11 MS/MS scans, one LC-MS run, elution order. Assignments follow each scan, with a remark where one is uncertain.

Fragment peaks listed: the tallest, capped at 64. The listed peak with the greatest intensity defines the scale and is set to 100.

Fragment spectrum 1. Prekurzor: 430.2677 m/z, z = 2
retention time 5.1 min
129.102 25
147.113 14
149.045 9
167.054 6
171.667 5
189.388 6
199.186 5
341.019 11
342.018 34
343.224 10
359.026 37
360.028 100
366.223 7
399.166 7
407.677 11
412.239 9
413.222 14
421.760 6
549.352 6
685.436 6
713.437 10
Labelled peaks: none
Possible peptides: no peptide assigned

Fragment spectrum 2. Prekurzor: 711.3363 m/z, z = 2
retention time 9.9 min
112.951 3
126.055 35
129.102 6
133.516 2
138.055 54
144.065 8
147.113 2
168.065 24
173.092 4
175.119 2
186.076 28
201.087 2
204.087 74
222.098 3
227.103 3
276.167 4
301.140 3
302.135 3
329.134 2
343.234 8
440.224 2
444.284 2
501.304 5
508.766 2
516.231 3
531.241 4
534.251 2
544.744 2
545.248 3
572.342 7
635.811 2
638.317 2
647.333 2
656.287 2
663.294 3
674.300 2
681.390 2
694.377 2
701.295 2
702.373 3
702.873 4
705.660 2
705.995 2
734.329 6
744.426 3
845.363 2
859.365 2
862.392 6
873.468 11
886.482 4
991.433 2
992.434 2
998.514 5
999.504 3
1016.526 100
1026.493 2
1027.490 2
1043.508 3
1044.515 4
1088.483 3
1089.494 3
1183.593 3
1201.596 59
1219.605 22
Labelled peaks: none
Possible peptides: unknown
A peptide near this m/z would explain some peaks: AEIDREKSNPEQAEEETR/3 at m/z 711.00, with 175.12 [y1]; 201.09 [b2]; 276.17 [y2]; 534.25 [y4]; 663.29 [y5]; 734.33 [y6]; 862.39 [y7]; 991.43 [y8]; 1043.51 [b9]; 1088.48 [y9]

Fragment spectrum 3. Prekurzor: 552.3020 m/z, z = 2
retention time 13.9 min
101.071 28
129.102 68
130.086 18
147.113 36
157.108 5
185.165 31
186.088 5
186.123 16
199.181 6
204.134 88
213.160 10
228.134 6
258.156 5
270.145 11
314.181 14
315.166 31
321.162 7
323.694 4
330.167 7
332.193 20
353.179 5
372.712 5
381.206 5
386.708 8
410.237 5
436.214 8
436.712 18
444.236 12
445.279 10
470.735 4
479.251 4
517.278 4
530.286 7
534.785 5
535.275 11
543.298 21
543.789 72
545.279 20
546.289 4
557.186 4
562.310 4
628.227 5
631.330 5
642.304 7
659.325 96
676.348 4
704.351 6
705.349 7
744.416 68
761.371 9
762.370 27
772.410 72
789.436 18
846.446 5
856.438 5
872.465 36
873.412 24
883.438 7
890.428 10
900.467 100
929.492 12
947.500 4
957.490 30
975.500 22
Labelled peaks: none
Possible peptides: no reliable match

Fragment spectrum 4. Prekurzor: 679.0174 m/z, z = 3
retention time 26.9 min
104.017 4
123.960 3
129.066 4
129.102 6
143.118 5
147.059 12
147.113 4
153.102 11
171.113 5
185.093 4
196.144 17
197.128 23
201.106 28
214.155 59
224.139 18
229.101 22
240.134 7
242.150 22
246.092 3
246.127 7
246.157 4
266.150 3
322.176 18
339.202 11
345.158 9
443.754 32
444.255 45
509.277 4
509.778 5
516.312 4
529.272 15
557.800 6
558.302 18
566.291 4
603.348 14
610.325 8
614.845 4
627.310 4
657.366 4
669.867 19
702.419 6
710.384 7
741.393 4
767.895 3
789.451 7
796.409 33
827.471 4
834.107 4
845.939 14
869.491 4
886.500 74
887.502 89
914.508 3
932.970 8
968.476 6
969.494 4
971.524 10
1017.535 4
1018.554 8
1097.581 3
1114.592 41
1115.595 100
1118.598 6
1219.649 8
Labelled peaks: none
Possible peptides: no reliable match
A peptide near this m/z would explain some peaks: QLPMPSVSGAQIK/2 at m/z 678.37, with 147.11 [y1]; 242.15 [b2]; 339.20 [b3]; 516.31 [y5]; 603.35 [y6]; 702.42 [y7]; 789.45 [y8]; 886.50 [y9]; 1017.54 [y10]; 1114.59 [y11]

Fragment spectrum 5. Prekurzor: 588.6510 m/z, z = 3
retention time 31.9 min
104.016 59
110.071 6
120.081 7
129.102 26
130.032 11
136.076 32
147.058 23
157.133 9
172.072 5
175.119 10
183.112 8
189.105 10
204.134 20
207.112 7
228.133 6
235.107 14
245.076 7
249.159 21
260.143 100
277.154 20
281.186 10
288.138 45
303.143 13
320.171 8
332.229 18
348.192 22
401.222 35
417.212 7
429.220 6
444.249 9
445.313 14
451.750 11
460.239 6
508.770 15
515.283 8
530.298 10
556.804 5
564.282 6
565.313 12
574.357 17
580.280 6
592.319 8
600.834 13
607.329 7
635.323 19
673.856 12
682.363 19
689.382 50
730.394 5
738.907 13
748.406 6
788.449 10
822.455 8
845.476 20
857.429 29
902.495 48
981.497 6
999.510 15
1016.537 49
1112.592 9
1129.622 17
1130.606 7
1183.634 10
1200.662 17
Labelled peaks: 129.10 [y1-H2O]; 136.08 [Y immonium]; 451.75 [y8^2]; 508.77 [y9^2]; 845.48 [y7]; 902.50 [y8]; 999.51 [y9-NH3]; 1016.54 [y9]
Possible peptides:
- VEK[+42.0106]SVYNGENLVSRK: low

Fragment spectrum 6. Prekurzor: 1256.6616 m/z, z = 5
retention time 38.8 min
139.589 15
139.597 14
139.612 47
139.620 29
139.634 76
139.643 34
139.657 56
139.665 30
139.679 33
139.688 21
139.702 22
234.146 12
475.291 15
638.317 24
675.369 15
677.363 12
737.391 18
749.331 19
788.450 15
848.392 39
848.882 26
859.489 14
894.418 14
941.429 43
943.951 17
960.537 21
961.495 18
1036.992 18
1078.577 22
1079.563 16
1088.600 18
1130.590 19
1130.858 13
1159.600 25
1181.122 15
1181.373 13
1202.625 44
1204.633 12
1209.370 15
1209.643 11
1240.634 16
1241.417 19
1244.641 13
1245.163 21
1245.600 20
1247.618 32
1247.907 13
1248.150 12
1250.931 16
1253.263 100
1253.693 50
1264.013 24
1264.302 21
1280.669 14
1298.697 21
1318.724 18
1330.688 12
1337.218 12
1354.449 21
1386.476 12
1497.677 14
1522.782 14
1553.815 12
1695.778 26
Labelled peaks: none
Possible peptides: no confident match

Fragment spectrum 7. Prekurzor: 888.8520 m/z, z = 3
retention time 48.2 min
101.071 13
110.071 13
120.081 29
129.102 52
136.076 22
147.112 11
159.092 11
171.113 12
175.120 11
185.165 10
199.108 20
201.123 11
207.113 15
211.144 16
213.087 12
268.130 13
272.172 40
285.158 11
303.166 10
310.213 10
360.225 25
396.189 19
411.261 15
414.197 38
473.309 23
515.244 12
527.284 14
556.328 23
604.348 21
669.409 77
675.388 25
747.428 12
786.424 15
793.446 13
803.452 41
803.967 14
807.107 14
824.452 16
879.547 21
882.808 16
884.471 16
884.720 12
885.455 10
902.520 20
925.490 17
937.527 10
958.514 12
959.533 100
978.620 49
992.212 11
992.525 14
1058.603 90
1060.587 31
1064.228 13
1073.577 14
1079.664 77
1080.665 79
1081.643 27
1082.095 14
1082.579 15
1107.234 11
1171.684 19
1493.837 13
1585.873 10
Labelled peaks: none
Possible peptides: no confident match
A peptide near this m/z would explain some peaks: KALGWIPLVTPTSQIVGVQAMLNVK/3 at m/z 888.52, with 147.11 [y1]; 360.23 [y3]; 473.31 [y4]; 556.33 [b5]; 604.35 [y5]; 669.41 [b6]; 675.39 [y6]; 879.55 [b8]; 959.53 [y9]; 978.62 [b9]; 1058.60 [y10]; 1079.66 [b10]; 1171.68 [y11]

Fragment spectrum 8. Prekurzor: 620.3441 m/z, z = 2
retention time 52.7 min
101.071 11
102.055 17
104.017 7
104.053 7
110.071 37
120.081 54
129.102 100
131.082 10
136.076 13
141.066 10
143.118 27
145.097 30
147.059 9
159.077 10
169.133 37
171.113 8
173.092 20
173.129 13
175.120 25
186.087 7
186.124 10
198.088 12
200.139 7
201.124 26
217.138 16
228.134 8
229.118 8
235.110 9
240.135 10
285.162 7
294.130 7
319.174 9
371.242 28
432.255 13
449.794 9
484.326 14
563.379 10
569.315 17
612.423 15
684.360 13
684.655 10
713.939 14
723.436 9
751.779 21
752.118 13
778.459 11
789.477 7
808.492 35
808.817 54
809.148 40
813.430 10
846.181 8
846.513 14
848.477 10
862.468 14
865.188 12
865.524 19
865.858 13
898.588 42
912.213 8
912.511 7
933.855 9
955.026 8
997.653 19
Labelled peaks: none
Possible peptides: unidentified

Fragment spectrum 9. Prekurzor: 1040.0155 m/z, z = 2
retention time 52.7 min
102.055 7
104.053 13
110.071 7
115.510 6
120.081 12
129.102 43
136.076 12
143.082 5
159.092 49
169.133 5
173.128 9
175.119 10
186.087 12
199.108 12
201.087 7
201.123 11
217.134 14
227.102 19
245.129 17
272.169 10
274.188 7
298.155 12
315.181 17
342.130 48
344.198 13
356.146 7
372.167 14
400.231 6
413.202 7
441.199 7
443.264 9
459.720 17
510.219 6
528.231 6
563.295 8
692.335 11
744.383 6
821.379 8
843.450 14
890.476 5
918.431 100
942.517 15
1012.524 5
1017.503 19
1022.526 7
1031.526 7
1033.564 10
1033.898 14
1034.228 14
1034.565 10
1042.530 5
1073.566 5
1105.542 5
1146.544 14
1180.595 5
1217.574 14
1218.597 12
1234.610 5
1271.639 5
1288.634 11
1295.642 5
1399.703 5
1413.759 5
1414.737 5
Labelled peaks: none
Possible peptides: unknown

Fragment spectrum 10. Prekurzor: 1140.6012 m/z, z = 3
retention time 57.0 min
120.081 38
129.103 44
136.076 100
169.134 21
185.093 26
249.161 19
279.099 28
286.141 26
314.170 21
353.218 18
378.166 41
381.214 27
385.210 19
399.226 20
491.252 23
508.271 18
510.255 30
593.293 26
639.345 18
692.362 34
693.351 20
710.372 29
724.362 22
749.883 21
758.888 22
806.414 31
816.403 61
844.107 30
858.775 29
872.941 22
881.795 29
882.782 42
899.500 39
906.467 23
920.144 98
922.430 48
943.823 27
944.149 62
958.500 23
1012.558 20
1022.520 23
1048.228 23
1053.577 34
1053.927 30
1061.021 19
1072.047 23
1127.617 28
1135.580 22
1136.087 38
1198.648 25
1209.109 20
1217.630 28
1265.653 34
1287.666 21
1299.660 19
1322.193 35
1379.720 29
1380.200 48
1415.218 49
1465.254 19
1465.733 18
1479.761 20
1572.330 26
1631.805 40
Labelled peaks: none
Possible peptides: unassigned

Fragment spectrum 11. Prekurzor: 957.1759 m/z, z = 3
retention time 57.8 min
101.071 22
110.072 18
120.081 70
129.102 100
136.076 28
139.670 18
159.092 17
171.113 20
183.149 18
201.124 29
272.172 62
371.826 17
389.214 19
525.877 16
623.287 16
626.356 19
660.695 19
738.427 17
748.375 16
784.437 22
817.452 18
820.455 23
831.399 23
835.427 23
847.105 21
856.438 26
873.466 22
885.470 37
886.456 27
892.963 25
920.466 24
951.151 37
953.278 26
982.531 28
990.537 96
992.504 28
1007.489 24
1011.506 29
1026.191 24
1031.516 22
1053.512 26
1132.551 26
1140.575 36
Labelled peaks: none
Possible peptides: unassigned

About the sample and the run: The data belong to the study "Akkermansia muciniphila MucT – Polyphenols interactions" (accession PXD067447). The sample material stems from Akkermansia muciniphila ATCC BAA-835. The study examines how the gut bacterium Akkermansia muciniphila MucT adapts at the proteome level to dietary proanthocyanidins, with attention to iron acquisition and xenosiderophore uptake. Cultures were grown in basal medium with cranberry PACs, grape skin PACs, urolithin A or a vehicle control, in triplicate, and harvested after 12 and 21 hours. The sample: strain: MucT (ATCC BAA-835); material: cells; medium: basal medium; treatment: vehicle control; time: 12 h. The proteins had been digested by trypsin. Spectra were recorded on Orbitrap Exploris 480 using HCD fragmentation.